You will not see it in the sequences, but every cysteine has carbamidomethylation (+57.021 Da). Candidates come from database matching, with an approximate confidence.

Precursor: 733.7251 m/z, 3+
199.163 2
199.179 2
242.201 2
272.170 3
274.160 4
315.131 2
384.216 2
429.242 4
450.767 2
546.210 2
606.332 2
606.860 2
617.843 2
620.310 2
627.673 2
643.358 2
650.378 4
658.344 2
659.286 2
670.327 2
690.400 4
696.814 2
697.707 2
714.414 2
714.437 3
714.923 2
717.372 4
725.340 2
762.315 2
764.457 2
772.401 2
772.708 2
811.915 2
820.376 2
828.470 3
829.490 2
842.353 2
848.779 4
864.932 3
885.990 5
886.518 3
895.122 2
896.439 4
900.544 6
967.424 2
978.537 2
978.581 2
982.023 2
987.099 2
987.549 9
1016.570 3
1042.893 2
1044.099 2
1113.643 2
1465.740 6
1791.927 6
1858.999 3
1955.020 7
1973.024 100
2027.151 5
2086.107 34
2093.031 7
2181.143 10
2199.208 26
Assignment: IIN[Deamidated]SDEVQSVVNPIKDGSKR
Confidence in the match: fairly confident
Modifications: deamidation on N3 | Elemental formula: C93H159N27O34 | Calculated monoisotopic mass: 2198.1543 Da | Intensity explained: 61% | Bonds covered: 10 of 19 | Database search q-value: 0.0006 | Order not fixed by the main ion series: N3-S4, E6-V7, V11-N12, P13-I14, K15-R20
Assignments:
199.163 2 ?
199.179 2 a2
242.201 2 ?
272.170 3 ?
274.160 4 ?
315.131 2 ?
384.216 2 ?
429.242 4 b4
450.767 2 y8 2+
546.210 2 ?
606.332 2 ?
606.860 2 y11 2+
617.843 2 ?
620.310 2 ?
627.673 2 ?
643.358 2 ?
650.378 4 y12 2+
658.344 2 y18 3+
659.286 2 ?
670.327 2 ?
690.400 4 y6
696.814 2 ?
697.707 2 ?
714.414 2 y13 2+
714.437 3 ?
714.923 2 ?
717.372 4 ?
725.340 2 ?
762.315 2 ?
764.457 2 ?
772.401 2 ?
772.708 2 ?
811.915 2 ?
820.376 2 ?
828.470 3 y15 2+
829.490 2 ?
842.353 2 ?
848.779 4 ?
864.932 3 ?
885.990 5 y16 2+
886.518 3 ?
895.122 2 ?
896.439 4 ?
900.544 6 y8
967.424 2 ?
978.537 2 ?
978.581 2 ?
982.023 2 ?
987.099 2 ?
987.549 9 ?
1016.570 3 ?
1042.893 2 ?
1044.099 2 ?
1113.643 2 y10
1465.740 6 ?
1791.927 6 b17-H2O
1858.999 3 ?
1955.020 7 y18-H2O
1973.024 100 y18
2027.151 5 ?
2086.107 34 y19
2093.031 7 ?
2181.143 10 ?
2199.208 26 precursor

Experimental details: In terms of species, the sample is from Arabidopsis thaliana. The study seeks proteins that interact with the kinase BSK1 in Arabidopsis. The enzyme used for digestion was trypsin. Instrument: timsTOF Pro (fragmentation by CID).